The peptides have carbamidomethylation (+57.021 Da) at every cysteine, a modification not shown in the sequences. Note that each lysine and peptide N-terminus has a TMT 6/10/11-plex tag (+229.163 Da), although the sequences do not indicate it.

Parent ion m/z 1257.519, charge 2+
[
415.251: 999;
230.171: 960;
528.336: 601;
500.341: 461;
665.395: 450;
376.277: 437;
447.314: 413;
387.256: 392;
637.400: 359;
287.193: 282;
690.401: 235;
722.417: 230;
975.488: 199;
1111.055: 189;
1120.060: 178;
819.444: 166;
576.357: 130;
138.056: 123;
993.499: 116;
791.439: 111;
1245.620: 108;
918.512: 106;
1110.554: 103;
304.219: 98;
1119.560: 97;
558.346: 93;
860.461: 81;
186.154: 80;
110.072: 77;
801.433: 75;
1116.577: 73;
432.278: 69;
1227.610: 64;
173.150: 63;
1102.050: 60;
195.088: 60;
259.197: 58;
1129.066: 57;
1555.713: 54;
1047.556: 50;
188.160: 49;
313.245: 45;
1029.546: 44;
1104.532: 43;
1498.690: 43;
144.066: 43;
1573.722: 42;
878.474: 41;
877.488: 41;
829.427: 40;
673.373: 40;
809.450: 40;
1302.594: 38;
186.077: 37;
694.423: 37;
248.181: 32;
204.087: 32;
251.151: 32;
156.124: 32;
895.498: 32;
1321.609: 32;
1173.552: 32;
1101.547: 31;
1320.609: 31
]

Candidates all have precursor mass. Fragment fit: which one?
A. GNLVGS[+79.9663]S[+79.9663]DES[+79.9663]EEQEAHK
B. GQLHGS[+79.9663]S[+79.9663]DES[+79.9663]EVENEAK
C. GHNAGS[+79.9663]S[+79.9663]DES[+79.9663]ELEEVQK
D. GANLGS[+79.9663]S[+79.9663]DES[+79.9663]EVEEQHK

Answer: B
Per candidate, the matched b and y ions number 2 for A, 12 for B, 2 for C and 2 for D.

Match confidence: 99%
Fragment assignments: 110.072 = Imm-H; 195.088 = internal HG; 230.171 = tag ion; 251.151 = internal LH; 259.197 = a1; 287.193 = b1; 376.277 = y1; 387.256 = a2; 415.251 = b2; 447.314 = y2; 500.341 = a3; 528.336 = b3; 558.346 = y3-H2O; 576.357 = y3; 637.400 = a4; 665.395 = b4; 673.373 = y4-NH3; 690.401 = y4; 694.423 = a5; 722.417 = b5; 791.439 = b6-H3PO4; 801.433 = y5-H2O; 819.444 = y5; 918.512 = y6; 1029.546 = y7-H2O; 1047.556 = y7; 1116.577 = y8-H3PO4; 1245.620 = y9-H3PO4